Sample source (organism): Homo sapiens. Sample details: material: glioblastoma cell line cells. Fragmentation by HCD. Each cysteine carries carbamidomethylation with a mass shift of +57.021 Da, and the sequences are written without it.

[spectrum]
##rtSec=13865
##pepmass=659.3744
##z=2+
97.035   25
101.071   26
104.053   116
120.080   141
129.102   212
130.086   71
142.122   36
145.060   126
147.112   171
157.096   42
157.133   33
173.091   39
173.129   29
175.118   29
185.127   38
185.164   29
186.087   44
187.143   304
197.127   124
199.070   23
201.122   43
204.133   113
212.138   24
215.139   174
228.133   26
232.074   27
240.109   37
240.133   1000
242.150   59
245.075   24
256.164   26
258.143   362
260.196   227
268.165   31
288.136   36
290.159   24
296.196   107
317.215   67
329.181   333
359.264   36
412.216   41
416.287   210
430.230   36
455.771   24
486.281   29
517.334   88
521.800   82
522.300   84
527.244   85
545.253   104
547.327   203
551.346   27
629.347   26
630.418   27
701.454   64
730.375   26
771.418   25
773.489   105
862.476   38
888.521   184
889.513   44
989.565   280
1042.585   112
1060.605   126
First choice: (carb)-TLATDILMGVLK (0.99)
PTMs: carbamylation on the N-terminus | Precursor error: -2.4 ppm | Intensity explained: 70% | Backbone bonds with an ion: 10 of 11 | Organism: Homo sapiens | Neutral mass: 1316.734 Da | Order not fixed by the main ion series: none
Peaks accounted for:
| m/z | ion |
|---|---|
| 240.133 | b2-H2O |
| 258.143 | b2 |
| 329.181 | b3 |
| 989.565 | y9 |
| 260.196 | y2 |
| 129.102 | y1-H2O |
| 416.287 | y4 |
| 547.327 | y5 |
| 888.521 | y8 |
| 147.112 | y1 |
| 1060.605 | y10 |
| 145.060 | b1 |
| 104.053 | M immonium |
| 1042.585 | y10-H2O |
| 773.489 | y7 |
| 545.253 | b5 |
| 527.244 | b5-H2O |
| 522.300 | y10-H2O 2+ isotope |
| 521.800 | y10-H2O 2+ |
| 130.086 | y1-NH3 |
| 157.096 | GV internal |
| 412.216 | b4-H2O |
| 173.091 | AT internal |
| 185.127 | LA internal |
| 430.230 | b4 |
| 288.136 | MGV internal |
| 359.264 | y3 |
| 157.133 | LA-CO internal |
| 486.281 | y9-H2O 2+ |
| 771.418 | b7 |